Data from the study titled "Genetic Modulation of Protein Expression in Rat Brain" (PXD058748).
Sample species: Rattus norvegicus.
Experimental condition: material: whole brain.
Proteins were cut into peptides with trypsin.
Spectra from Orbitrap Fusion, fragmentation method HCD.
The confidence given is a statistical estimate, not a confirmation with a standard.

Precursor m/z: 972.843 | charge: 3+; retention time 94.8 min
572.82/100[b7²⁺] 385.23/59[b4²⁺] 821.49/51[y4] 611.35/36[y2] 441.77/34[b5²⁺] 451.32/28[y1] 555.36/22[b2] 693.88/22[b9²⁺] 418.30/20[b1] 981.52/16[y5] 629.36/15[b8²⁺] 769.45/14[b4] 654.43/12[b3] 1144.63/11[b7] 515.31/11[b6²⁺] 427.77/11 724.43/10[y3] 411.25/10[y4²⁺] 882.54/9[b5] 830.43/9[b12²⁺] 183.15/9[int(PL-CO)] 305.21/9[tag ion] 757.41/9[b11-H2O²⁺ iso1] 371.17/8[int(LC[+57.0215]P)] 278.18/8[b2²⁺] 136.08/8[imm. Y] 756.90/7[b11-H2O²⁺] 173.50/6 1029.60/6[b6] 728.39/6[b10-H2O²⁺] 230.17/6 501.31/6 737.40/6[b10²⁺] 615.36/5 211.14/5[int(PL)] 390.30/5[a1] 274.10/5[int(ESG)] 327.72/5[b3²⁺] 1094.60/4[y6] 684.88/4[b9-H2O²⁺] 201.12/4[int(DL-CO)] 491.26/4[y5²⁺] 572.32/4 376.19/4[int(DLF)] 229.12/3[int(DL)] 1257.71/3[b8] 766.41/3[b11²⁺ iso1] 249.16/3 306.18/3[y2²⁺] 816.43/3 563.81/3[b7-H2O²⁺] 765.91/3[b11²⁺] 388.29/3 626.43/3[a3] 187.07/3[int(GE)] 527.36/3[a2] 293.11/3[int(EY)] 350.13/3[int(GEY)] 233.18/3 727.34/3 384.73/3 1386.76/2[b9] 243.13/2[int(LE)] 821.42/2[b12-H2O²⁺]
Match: [+304.2071]-IHVDLFDLESGEYLC[+57.0215]PLC[+57.0215]K[+304.2071]
Posterior probability: 99%
Modified residues: a TMTpro tag on the N-terminus, carbamidomethylation on C15, carbamidomethylation on C18 and a TMTpro tag on K19 | Chemical formula: C119[13C]14H208N26[15N]4O38S2 | Calculated monoisotopic mass: 2915.5058 Da | Intensity explained: 92% | Cleavages seen: 18 of 18 | Protein match: E3 ubiquitin-protein ligase (Ubr1, D5MTG9)